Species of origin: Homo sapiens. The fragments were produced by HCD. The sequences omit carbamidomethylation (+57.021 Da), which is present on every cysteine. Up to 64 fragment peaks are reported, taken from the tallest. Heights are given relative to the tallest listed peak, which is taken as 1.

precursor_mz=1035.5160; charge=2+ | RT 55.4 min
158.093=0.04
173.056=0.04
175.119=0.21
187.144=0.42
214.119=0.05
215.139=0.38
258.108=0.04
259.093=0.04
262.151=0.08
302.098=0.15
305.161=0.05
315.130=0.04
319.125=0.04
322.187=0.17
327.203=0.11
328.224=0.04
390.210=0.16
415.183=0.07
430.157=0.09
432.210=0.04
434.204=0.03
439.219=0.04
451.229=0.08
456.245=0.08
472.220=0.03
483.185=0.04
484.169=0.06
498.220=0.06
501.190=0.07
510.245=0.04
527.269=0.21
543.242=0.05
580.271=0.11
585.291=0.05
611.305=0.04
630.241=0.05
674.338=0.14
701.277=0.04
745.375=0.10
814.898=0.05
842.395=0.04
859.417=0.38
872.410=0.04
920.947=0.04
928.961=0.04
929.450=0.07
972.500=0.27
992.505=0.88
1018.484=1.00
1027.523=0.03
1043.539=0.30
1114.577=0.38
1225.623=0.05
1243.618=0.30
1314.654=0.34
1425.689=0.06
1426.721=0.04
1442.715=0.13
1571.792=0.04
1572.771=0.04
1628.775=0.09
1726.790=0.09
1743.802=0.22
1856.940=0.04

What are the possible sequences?
TLLNGEQAEAAINAFHQSR (good, 90%)

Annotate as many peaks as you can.
y1 175.119
y2 262.151
y3 390.210
y4 527.269
y5 674.338
y6 745.375
y7 859.417
y8 972.500
y9 1043.539
y10 1114.577
y11 1243.618
y12 1314.654
y13 1442.715
y15 1628.775
y15++ 814.898
b2 215.139
b3 328.224
y1-NH3 158.093
y4-NH3 510.245
y7-NH3 842.395
y13-NH3 1425.689
b6-NH3 611.305
a2 187.144
int(EQ) 258.108
int(GEQ) 315.130

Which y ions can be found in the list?
y1, y2, y3, y4, y5, y6, y7, y8, y9, y10, y11, y12, y13 and y15.

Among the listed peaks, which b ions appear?
b2 and b3.

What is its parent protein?
Ribonucleoprotein PTB-binding 1 (RAVER1, Q8IY67), residues 99 to 117.

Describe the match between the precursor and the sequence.
From the calculated m/z, 1035.5218, an error of -5.6 ppm follows.